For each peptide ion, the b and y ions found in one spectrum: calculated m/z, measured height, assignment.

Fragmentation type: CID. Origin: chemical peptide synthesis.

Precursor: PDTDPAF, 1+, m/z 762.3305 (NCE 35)
314.135 -- 3 <b(3)>
334.176 -- 43 <y(3)>
429.162 -- 100 <b(4)>
449.203 -- 7 <y(4)>
526.214 -- 11 <b(5)>
550.251 -- 4 <y(5)>
597.251 -- 54 <b(6)>
665.278 -- 1 <y(6)>

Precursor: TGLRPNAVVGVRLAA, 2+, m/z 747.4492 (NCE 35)
272.160 -- 3 <b(3)>
343.221 -- 2 <y(7) 2+>
355.701 -- 2 <b(7) 2+>
392.756 -- 2 <y(8) 2+>
405.235 -- 6 <b(8) 2+>
428.262 -- 16 <b(4)>
430.277 -- 5 <y(4)>
454.769 -- 3 <b(9) 2+>
483.280 -- 7 <b(10) 2+>
485.296 -- 2 <y(10) 2+>
525.314 -- 3 <b(5)>
529.346 -- 7 <y(5)>
532.814 -- 4 <b(11) 2+>
533.822 -- 3 <y(11) 2+>
586.367 -- 17 <y(6)>
610.865 -- 33 <b(12) 2+>
611.873 -- 16 <y(12) 2+>
639.357 -- 9 <b(6)>
667.407 -- 33 <b(13) 2+>
668.415 -- 7 <y(13) 2+>
685.436 -- 22 <y(7)>
696.925 -- 9 <y(14) 2+>
702.925 -- 100 <b(14) 2+>
710.394 -- 12 <b(7)>
784.504 -- 10 <y(8)>
809.463 -- 21 <b(8)>
855.541 -- 9 <y(9)>
908.531 -- 27 <b(9)>
965.553 -- 13 <b(10)>
969.584 -- 6 <y(10)>
1064.621 -- 12 <b(11)>
1066.637 -- 95 <y(11)>

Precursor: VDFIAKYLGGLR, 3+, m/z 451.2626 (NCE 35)
201.627 -- 2 <y(4) 2+>
215.103 -- 18 <b(2)>
258.169 -- 2 <y(5) 2+>
288.203 -- 1 <y(2)>
339.700 -- 3 <y(6) 2+>
345.224 -- 6 <y(3)>
362.171 -- 8 <b(3)>
402.246 -- 48 <y(4)>
403.748 -- 10 <y(7) 2+>
419.229 -- 2 <b(7) 2+>
439.266 -- 32 <y(8) 2+>
475.255 -- 11 <b(4)>
495.808 -- 19 <y(9) 2+>
504.282 -- 2 <b(9) 2+>
515.330 -- 4 <y(5)>
546.292 -- 4 <b(5)>
569.343 -- 100 <y(10) 2+>
626.856 -- 22 <y(11) 2+>
674.387 -- 2 <b(6)>
678.393 -- 2 <y(6)>
837.451 -- 7 <b(7)>
950.535 -- 1 <b(8)>

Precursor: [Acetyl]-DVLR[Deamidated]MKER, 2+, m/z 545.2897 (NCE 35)
175.119 -- 12 <y(1)>
257.113 -- 18 <b(2)>
304.162 -- 15 <y(2)>
360.695 -- 4 <y(5) 2+>
370.197 -- 24 <b(3)>
393.713 -- 1 <b(6) 2+>
417.237 -- 13 <y(6) 2+>
432.257 -- 16 <y(3)>
458.234 -- 24 <b(7) 2+>
466.771 -- 100 <y(7) 2+>
527.282 -- 48 <b(4)>
563.297 -- 53 <y(4)>
658.323 -- 2 <b(5)>
720.382 -- 18 <y(5)>
786.418 -- 3 <b(6)>
833.466 -- 4 <y(6)>
915.460 -- 9 <b(7)>

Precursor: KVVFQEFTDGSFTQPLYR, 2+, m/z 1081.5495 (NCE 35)
327.239 -- 3 <b(3)>
338.182 -- 4 <y(2)>
451.266 -- 2 <y(3)>
474.307 -- 5 <b(4)>
548.319 -- 100 <y(4)>
602.366 -- 6 <b(5)>
619.806 -- 1 <b(11) 2+>
676.378 -- 17 <y(5)>
693.340 -- 1 <b(12) 2+>
716.349 -- 1 <y(12) 2+>
731.409 -- 15 <b(6)>
777.425 -- 29 <y(6)>
780.870 -- 2 <y(13) 2+>
878.477 -- 19 <b(7)>
912.962 -- 1 <b(16) 2+>
918.434 -- 3 <y(15) 2+>
924.494 -- 30 <y(7)>
967.968 -- 3 <y(16) 2+>
979.525 -- 10 <b(8)>
994.494 -- 4 <b(17) 2+>
1011.526 -- 15 <y(8)>
1017.502 -- 4 <y(17) 2+>
1068.547 -- 95 <y(9)>
1094.552 -- 49 <b(9)>
1151.573 -- 6 <b(10)>
1183.574 -- 36 <y(10)>
1238.605 -- 10 <b(11)>
1284.622 -- 48 <y(11)>
1385.674 -- 10 <b(12)>
1431.690 -- 46 <y(12)>
1486.721 -- 11 <b(13)>
1560.733 -- 34 <y(13)>
1614.780 -- 40 <b(14)>
1688.792 -- 10 <y(14)>
1824.917 -- 2 <b(16)>
1835.860 -- 15 <y(15)>
1934.928 -- 3 <y(16)>
1987.980 -- 4 <b(17)>

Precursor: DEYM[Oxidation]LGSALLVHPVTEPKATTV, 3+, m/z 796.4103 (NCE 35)
245.077 -- 2 <b(2)>
408.140 -- 3 <b(3)>
521.793 -- 2 <y(10) 2+>
555.176 -- 9 <b(4)>
590.322 -- 10 <y(11) 2+>
616.366 -- 4 <y(6)>
639.856 -- 13 <y(12) 2+>
668.260 -- 10 <b(5)>
673.326 -- 1 <b(12) 2+>
696.398 -- 14 <y(13) 2+>
725.281 -- 3 <b(6)>
752.940 -- 15 <y(14) 2+>
788.459 -- 1 <y(15) 2+>
812.313 -- 2 <b(7)>
831.975 -- 19 <y(16) 2+>
846.457 -- 2 <y(8)>
860.486 -- 100 <y(17) 2+>
883.350 -- 2 <b(8)>
917.028 -- 45 <y(18) 2+>
990.545 -- 25 <y(19) 2+>
996.434 -- 5 <b(9)>
1042.578 -- 8 <y(10)>
1072.077 -- 12 <y(20) 2+>
1109.518 -- 2 <b(10)>
1179.637 -- 2 <y(11)>
1208.587 -- 3 <b(11)>

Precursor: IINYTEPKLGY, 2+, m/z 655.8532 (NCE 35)
227.175 -- 16 <b(2)>
239.103 -- 6 <y(2)>
341.218 -- 26 <b(3)>
352.187 -- 3 <y(3)>
480.282 -- 9 <y(4)>
485.748 -- 2 <y(8) 2+>
504.282 -- 22 <b(4)>
536.805 -- 2 <b(9) 2+>
542.769 -- 15 <y(9) 2+>
565.316 -- 13 <b(10) 2+>
577.334 -- 100 <y(5)>
599.311 -- 8 <y(10) 2+>
605.329 -- 15 <b(5)>
706.377 -- 36 <y(6)>
734.372 -- 28 <b(6)>
807.425 -- 88 <y(7)>
831.425 -- 2 <b(7)>
959.520 -- 5 <b(8)>
970.488 -- 29 <y(8)>
1072.604 -- 13 <b(9)>
1084.531 -- 76 <y(9)>
1129.625 -- 10 <b(10)>
1197.615 -- 2 <y(10)>

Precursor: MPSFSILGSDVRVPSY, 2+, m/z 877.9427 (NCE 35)
269.113 -- 4 <y(2)>
316.133 -- 2 <b(3)>
366.166 -- 53 <y(3)>
463.201 -- 5 <b(4)>
465.234 -- 17 <y(4)>
490.246 -- 1 <y(9) 2+>
546.788 -- 1 <y(10) 2+>
550.233 -- 6 <b(5)>
603.330 -- 2 <y(11) 2+>
621.336 -- 53 <y(5)>
645.829 -- 35 <b(12) 2+>
646.846 -- 5 <y(12) 2+>
663.317 -- 16 <b(6)>
695.363 -- 22 <b(13) 2+>
720.404 -- 100 <y(6)>
743.890 -- 17 <b(14) 2+>
763.896 -- 8 <y(14) 2+>
776.401 -- 24 <b(7)>
787.406 -- 68 <b(15) 2+>
812.422 -- 17 <y(15) 2+>
833.423 -- 14 <b(8)>
835.431 -- 25 <y(7)>